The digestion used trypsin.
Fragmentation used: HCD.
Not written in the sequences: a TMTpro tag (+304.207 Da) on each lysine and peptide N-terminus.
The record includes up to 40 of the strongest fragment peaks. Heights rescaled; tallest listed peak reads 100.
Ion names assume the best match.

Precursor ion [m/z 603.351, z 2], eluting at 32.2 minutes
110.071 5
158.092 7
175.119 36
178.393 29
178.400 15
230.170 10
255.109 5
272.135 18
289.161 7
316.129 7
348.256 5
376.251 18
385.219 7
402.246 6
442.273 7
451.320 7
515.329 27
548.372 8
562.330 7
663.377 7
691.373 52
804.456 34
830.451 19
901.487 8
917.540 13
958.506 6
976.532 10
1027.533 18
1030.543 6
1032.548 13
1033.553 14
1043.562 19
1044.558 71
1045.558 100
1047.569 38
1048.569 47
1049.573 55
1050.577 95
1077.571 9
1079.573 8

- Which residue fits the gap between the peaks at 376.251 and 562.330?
  Subtraction gives 186.079, which matches the residue mass of tryptophan (W) (186.079).

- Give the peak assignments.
  175.12  y1
289.16  y2
402.25  y3
515.33  y4
830.45  y6
376.25  b1
562.33  b2
691.37  b3
804.46  b4
917.54  b5
158.09  y1-NH3
272.14  y2-NH3
385.22  y3-NH3
348.26  a1
663.38  a3

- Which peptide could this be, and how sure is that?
  AWEILNR
Conf.: 99%

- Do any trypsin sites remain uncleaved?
  No missed cleavages.

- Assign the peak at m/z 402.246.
  The peak at m/z 402.246 is assigned to y3, which represents the last 3 residues (LNR), charge 1+.